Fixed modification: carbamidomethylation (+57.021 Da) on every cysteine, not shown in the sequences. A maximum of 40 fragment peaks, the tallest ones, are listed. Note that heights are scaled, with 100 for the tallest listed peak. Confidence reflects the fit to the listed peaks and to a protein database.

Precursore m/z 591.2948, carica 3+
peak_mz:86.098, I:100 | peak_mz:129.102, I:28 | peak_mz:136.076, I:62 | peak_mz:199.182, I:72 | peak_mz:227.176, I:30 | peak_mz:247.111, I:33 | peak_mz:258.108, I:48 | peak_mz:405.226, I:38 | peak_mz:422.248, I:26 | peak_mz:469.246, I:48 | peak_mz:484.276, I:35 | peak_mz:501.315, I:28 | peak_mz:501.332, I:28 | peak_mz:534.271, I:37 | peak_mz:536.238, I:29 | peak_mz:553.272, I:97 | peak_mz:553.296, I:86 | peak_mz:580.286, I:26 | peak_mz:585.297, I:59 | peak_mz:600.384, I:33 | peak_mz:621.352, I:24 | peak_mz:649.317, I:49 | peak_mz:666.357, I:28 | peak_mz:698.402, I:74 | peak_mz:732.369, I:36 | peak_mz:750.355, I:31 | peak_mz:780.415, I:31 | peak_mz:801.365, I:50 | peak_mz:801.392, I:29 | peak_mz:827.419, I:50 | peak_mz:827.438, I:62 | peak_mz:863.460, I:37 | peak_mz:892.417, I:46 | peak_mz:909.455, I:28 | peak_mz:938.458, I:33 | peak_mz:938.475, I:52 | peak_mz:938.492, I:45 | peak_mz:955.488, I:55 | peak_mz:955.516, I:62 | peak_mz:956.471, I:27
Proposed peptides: {"KDEYITIENLGASYR": 0.99}
Molecular formula: C78H122N20O27; Mass error: -9.2 ppm; Cleavages seen: 7 of 14; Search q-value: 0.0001; Source protein: E3 ubiquitin-protein ligase DZIP3 (DZIP3, Q86Y13); Measured neutral mass: 1770.863 Da; Order taken from the database: K1-Y4, G11-R15
Fragment assignments: imm L/I (86.098), y5 (553.272), y10-H2O^2+ (553.296), imm Y (136.076), p-H2O^3+ (585.297), b5 (649.317), y8-NH3 (892.417), b7 (863.460), b6-H2O (732.369), b6 (750.355), y7 (780.415), b4 (536.238), y6 (666.357), y8 (909.455)

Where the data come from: This sample is of Homo sapiens origin. The sample: material: induced pluripotent stem cells; strain: 32R1-P32. Protease for the digest: trypsin. The instrument was TripleTOF 5600.